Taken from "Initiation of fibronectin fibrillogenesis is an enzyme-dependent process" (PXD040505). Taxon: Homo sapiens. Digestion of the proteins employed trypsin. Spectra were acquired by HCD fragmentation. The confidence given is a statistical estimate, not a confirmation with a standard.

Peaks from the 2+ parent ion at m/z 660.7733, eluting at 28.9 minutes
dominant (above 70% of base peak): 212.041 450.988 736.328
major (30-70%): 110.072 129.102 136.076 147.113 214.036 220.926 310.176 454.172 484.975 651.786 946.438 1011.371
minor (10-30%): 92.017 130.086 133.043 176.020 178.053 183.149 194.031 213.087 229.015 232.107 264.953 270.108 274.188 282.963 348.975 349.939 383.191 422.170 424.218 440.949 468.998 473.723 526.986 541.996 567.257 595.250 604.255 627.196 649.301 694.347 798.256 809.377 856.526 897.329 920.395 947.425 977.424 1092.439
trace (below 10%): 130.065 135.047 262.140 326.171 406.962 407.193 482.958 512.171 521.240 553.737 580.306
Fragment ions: 110.072 = immonium H | 129.102 = y1-H2O | 130.086 = y1-NH3 | 133.043 = immonium C(cam) | 136.076 = immonium Y | 147.113 = y1 | 310.176 = y2 | 407.193 = y3-NH3 | 424.218 = y3 | 473.723 = y8++ | 512.171 = b3 | 553.737 = y9++ | 580.306 = y5 | 627.196 = b4 | 694.347 = y6 | 798.256 = b6 | 809.377 = y7 | 897.329 = b7 | 946.438 = y8 | 1011.371 = b8
Possible peptides:
- [Formyl]-WC[Carbamidomethyl]HDNGVNYK	0.90
Modified residues: formylation on the N-terminus and carbamidomethylation on C2
Calculated monoisotopic mass: 1319.5353 Da
Precursor error: -2.5 ppm
Bond coverage: 9 of 9
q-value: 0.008
Protein: Fibronectin (FN1, P02751)
Location: 2341-2350
Organism: Homo sapiens
Measured neutral mass: 1319.532 Da
Residues the ladder does not order: none